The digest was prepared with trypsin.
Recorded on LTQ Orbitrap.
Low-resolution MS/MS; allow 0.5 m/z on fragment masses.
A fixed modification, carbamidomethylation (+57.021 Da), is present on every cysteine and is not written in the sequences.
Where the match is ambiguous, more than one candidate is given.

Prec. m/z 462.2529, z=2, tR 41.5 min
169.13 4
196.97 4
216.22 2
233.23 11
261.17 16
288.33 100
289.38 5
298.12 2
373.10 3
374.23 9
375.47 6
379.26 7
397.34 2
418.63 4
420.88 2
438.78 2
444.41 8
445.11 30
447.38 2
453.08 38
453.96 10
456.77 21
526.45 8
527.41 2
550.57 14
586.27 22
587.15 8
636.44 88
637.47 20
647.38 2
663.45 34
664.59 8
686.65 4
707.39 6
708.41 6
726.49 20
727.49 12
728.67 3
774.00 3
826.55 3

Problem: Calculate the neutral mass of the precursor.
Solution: First m/z − 1.00728, then × 2: 922.491 Da.

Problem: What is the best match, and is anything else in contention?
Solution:
1. PYIFDIR [high, 90%]

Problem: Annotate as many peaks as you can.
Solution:
- y(2), 288.33
- b(5), 636.44
- prec-H2O²⁺, 453.08
- y(5), 663.45
- b(5) iso1, 637.47
- b(2), 261.17
- y(4), 550.57
- a(2), 233.23
- b(3), 374.23
- y(5) iso1, 664.59
- y(6), 826.55

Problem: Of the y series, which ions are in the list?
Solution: y2, y4, y5 and y6.

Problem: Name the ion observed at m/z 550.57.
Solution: The annotation at m/z 550.57 is y(4), which stands for the last 4 residues (FDIR), charge 1+.